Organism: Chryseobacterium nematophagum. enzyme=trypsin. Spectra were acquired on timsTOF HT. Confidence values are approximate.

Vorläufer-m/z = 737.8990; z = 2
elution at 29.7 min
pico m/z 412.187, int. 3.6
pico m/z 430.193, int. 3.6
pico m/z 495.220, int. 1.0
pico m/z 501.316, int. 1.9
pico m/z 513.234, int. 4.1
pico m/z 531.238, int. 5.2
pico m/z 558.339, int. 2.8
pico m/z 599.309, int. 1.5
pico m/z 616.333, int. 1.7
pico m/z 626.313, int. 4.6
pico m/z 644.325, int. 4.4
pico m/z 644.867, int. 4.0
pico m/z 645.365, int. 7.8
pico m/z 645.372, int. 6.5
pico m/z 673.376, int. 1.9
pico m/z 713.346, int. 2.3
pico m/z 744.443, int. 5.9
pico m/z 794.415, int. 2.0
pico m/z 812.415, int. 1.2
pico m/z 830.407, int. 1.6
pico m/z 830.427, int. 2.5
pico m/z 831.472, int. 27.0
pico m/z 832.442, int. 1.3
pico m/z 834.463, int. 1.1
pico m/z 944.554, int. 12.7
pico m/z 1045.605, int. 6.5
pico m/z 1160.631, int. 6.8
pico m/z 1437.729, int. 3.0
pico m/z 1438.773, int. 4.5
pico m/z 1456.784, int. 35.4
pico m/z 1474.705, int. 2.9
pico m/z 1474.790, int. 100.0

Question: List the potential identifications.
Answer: EGKDTISVSGNVLR (99%)

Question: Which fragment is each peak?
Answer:
- 1474.790: prec
- 831.472: y8
- 944.554: y9
- 645.365: y6
- 1160.631: y11
- 1045.605: y10
- 744.443: y7
- 531.238: b5
- 626.313: b6-H2O
- 644.325: b6
- 513.234: b5-H2O
- 644.867: y12^2+
- 412.187: b4-H2O
- 430.193: b4
- 558.339: y5
- 830.427: b8
- 713.346: b7-H2O
- 673.376: y13^2+
- 501.316: y4
- 616.333: a6
- 812.415: b8-H2O

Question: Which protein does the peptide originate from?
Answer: Isocitrate dehydrogenase [NADP] (D1631_09375, A0A3M7TF30), residues 533 to 546 (not unique: other genes encoding it, 1).

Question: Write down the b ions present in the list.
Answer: b4, b5, b6 and b8.

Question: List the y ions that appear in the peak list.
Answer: y4, y5, y6, y7, y8, y9, y10, y11, y12 and y13.

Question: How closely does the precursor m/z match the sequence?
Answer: theoretical_mz=737.8966; error=+3.2 ppm.